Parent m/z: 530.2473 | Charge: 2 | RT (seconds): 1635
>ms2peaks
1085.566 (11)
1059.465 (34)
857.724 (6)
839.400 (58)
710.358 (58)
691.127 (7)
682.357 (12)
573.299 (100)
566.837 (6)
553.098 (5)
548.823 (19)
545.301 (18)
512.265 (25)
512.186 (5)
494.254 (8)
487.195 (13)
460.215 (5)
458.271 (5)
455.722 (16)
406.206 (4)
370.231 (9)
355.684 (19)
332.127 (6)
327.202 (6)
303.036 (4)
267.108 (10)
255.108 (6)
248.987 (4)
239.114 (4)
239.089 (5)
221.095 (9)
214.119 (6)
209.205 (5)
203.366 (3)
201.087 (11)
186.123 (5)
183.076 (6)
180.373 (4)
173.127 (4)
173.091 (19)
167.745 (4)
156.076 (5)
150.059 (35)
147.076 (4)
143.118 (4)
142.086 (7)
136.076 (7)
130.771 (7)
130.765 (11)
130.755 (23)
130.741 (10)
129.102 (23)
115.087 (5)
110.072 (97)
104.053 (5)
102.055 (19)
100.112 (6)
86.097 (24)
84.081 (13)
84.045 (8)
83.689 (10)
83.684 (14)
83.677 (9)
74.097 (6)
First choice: DRTSIHEAM
Est. probability: 0.99
Modified residues: none | Theoretical neutral mass: 1058.4815 Da | Error: -1.4 ppm | Explained intensity: 60% | Bond coverage: 5 of 8 | Observed mass: 1058.480 Da
Peak labels: {"immonium E-H2O": 84.045, "immonium L/I": 86.097, "immonium E": 102.055, "immonium M": 104.053, "immonium H": 110.072, "y(1)": 150.059, "EA-CO internal": 173.091, "EA-H2O internal": 183.076, "EA internal": 201.087, "y(2)": 221.095, "HE-CO internal": 239.114, "b(2)-NH3": 255.108, "HE internal": 267.108, "y(3)-H2O": 332.127, "b(6)²⁺": 355.684, "b(8)²⁺": 455.722, "RTSI internal": 458.271, "b(4)": 460.215, "y(4)": 487.195, "a(5)": 545.301, "b(5)": 573.299, "b(6)": 710.358, "b(7)": 839.400}

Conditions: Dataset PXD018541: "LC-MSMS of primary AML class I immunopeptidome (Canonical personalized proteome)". The sample originates from Homo sapiens. Experimental condition: material: leukemic blasts; clinical group: acute myeloid leukemia; extract: MHC class I peptides. The peptides under study were measured in the absence of a protease digestion step. The instrument was Q Exactive HF.